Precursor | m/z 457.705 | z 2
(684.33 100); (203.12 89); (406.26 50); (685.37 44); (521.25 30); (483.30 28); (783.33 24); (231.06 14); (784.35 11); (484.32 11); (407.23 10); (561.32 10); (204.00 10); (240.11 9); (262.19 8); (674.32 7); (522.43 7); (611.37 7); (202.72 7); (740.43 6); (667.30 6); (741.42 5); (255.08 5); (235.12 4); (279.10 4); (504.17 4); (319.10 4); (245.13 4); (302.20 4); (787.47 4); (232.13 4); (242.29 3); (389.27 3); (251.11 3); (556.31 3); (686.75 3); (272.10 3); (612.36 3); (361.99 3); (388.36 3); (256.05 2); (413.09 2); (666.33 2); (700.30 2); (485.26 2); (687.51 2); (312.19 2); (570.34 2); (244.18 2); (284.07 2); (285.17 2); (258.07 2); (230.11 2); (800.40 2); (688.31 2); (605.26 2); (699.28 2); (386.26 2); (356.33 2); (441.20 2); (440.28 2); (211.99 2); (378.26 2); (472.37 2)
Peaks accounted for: y2 262.19; y4 406.26; y5 521.25; y6 684.33; y7 783.33; b2 231.06; b7 740.43; y2-H2O 244.18; y2-NH3 245.13; y3-NH3 302.20; y6-H2O 666.33; y6-NH3 667.30; a2 203.12; y4 13C 407.23; y5 13C 522.43; y6 13C 685.37; y7 13C 784.35
Proposed sequence: MVYDSGSR [99%]
Formula: C37H59N11O14S
Cleavages seen: 6 of 7
Measured neutral mass: 913.395 Da
Cleavage: one end was not made by the enzyme
Order not fixed by the main ion series: S5-G6

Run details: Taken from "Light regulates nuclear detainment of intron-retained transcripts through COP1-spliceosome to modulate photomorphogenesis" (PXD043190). This one is from Arabidopsis thaliana. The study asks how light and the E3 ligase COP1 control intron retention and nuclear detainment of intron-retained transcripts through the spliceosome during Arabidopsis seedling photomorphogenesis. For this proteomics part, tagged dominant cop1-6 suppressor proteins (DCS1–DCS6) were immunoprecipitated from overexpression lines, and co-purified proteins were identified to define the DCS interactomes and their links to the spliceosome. Sample conditions: genotype: DCS5 overexpression (YFP tag); treatment: immunoprecipitation bait DCS5 (YFP tag). Proteins were digested with trypsin. Fragmentation: HCD; instrument: Orbitrap Fusion. Fragment m/z values are accurate only to about 0.5.